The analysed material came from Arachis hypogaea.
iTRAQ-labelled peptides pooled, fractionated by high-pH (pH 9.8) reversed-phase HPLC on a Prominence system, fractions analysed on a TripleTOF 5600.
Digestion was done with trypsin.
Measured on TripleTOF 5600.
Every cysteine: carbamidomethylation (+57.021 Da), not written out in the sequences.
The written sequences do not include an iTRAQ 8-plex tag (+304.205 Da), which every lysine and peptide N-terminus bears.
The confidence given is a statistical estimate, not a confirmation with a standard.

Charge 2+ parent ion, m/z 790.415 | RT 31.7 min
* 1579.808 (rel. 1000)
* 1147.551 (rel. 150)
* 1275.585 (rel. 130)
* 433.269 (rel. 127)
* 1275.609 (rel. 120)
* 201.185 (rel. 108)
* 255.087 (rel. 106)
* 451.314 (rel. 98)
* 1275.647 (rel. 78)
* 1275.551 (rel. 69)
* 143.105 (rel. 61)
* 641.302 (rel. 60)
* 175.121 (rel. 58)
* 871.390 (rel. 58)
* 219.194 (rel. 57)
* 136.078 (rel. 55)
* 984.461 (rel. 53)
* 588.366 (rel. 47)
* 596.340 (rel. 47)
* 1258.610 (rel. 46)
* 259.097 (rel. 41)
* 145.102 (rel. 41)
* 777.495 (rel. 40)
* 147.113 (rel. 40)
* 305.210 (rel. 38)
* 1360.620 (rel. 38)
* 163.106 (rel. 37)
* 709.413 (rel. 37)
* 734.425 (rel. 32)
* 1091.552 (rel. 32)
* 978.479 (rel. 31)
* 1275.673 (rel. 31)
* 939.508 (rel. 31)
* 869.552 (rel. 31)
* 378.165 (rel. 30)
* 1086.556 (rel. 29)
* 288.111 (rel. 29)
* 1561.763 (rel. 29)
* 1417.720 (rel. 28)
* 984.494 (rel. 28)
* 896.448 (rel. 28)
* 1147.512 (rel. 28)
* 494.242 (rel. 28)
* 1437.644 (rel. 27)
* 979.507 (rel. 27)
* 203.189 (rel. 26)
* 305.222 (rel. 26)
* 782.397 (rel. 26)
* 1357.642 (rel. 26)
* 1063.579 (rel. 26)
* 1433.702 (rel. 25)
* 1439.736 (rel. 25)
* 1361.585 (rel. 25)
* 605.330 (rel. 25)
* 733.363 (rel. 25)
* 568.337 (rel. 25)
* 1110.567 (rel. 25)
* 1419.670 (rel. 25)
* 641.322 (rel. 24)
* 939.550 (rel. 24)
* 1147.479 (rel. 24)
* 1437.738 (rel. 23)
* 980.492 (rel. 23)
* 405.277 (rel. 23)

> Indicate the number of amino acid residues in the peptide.
10 residues long.

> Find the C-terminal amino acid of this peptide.
R, that is, arginine.

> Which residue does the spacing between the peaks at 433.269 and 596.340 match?
The gap comes to 163.071. The residue that fits is tyrosine (Y), residue mass 163.063.

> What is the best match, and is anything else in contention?
QYLTEFMSTR (0.99)

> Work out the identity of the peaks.
- y1, 175.121
- y4, 494.242
- y5, 641.302
- y7, 871.390
- y8, 984.494
- y9, 1147.551
- b1, 433.269
- b2, 596.340
- b3, 709.413
- b5, 939.508
- b6, 1086.556
- a1, 405.277
- a2, 568.337
- precursor, 1579.808
- imm. Y, 136.078
- tag ion, 305.210

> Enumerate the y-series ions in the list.
y1, y4, y5, y7, y8 and y9.

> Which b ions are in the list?
b1, b2, b3, b5 and b6.